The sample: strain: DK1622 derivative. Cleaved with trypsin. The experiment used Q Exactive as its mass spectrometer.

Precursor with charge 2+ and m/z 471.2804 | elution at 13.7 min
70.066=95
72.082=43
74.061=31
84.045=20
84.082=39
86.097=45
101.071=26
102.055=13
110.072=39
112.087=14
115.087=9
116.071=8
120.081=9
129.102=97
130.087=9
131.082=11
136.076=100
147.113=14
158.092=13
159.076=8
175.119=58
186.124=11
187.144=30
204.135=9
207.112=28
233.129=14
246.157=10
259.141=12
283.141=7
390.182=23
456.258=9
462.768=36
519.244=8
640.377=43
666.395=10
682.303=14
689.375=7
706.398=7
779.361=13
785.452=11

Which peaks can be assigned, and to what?
175.119 -> y1 | 785.452 -> y7 | 456.258 -> b4 | 666.395 -> b6 | 158.092 -> y1-NH3 | 259.141 -> y2-NH3 | 462.768 -> precursor-NH3++ | 70.066 -> P immonium | 72.082 -> V immonium | 74.061 -> T immonium | 84.045 -> E-H2O immonium | 86.097 -> L/I immonium | 102.055 -> E immonium | 112.087 -> R-NH3 immonium

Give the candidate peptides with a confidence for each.
REVAPLTR - 0.99

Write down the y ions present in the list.
y1 and y7.

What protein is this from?
4-oxalocrotonate decarboxylase (MXAN_0925, Q1DDT7), residues 22 to 29.